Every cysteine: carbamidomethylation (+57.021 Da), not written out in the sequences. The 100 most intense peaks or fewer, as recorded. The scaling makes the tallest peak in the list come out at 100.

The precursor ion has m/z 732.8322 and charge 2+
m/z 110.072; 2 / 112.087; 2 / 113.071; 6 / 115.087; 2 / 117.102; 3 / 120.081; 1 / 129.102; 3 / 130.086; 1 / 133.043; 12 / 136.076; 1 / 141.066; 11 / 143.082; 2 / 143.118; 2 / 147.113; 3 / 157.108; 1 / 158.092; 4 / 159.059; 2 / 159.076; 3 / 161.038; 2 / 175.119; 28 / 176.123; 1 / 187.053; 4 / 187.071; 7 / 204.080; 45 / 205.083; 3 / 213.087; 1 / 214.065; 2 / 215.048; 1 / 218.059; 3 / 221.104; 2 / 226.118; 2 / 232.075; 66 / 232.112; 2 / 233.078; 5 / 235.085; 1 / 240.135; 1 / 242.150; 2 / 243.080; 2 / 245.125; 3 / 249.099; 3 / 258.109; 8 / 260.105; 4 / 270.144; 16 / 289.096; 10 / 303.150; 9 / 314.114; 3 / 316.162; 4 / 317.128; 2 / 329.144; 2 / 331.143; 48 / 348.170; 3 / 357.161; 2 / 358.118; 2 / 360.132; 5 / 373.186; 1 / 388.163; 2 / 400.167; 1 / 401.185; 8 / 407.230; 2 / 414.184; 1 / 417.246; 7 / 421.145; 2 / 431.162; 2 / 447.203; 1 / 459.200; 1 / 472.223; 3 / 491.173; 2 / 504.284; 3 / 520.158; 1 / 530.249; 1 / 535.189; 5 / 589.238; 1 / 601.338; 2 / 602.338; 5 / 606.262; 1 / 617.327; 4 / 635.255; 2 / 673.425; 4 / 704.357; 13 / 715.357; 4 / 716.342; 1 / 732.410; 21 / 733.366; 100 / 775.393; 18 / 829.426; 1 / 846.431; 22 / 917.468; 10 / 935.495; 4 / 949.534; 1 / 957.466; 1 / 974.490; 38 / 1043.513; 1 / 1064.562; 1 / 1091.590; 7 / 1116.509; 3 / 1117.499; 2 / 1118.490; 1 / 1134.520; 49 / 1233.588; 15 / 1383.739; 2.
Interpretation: CAVCGAAASAELER [99%]
Formula: C57H97N19O22S2
Precursor error: +0.1 ppm
Share of listed intensity explained: 61%
Cleavages seen: 10 of 13
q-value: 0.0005
Stretches of unproven order: C1-A2, A10-E11, L12-E13
Peaks accounted for:
* 175.119 = y1+
* 417.246 = y3+
* 617.327 = y5+
* 704.357 = y6+
* 775.393 = y7+
* 846.431 = y8+
* 917.468 = y9+
* 974.490 = y10+
* 1134.520 = y11+
* 1233.588 = y12+
* 232.075 = b2+
* 331.143 = b3+
* 491.173 = b4+
* 157.108 = y1-H2O+
* 158.092 = y1-NH3+
* 957.466 = y10-NH3+
* 1116.509 = y11-H2O+
* 1117.499 = y11-NH3+
* 214.065 = b2-H2O+
* 133.043 = a1+
* 204.080 = a2+
* 303.150 = a3+
* 115.087 = int AA-CO
* 141.066 = int AS-H2O
* 143.082 = int AA
* 159.076 = int AS
* 218.059 = int CG
* 232.112 = int VC-CO
* 260.105 = int VC
* 289.096 = int CGA
* 317.128 = int VCG
* 360.132 = int CGAA
* 388.163 = int AVCG
* 112.087 = imm R-NH3
* 176.123 = y1+ M+1
* 205.083 = a2+ M+1
* 233.078 = b2+ M+1

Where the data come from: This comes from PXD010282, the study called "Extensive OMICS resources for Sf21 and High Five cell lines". Species listed for the study: Spodoptera frugiperda and Trichoplusia ni. Sample conditions: strain: Sf21; material: cells; extract: tryptic peptides, high pH reversed-phase prefractionated; method: MaxQuant Andromeda peak list, HCD FTMS. Digestion was done with trypsin. Peaks come from MaxQuant's processed lists, in which most multiply charged fragments are given as 1+.